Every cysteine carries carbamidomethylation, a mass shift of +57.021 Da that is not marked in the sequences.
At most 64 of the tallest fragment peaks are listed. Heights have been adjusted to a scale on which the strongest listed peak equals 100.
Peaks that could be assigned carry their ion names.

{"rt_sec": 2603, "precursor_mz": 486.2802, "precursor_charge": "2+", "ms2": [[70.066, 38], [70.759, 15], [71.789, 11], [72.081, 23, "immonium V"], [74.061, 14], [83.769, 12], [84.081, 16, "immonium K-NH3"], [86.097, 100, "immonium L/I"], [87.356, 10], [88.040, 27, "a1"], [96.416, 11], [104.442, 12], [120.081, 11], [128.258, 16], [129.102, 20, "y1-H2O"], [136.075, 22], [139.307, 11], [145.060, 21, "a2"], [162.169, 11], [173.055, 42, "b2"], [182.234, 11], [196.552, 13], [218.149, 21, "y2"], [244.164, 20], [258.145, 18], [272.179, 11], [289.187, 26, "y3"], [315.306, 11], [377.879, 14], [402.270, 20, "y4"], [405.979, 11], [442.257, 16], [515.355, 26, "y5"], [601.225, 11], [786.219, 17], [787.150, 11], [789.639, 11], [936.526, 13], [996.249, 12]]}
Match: DGANVIIAAK (confidence 99%)
Mods: none; Theoretical neutral mass: 970.5447 Da; Intensity explained: 46%; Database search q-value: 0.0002; Source protein: Hydroxysteroid dehydrogenase-like protein 2 (HSDL2, A0A671W370); Organism: Sparus aurata

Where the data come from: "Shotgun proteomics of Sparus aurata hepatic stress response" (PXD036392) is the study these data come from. The material is from Sparus aurata. Experimental condition: material: liver; trial: net handling; time: 45 days. Enzyme used for proteolysis: trypsin. What were the spectra measured on? Q Exactive.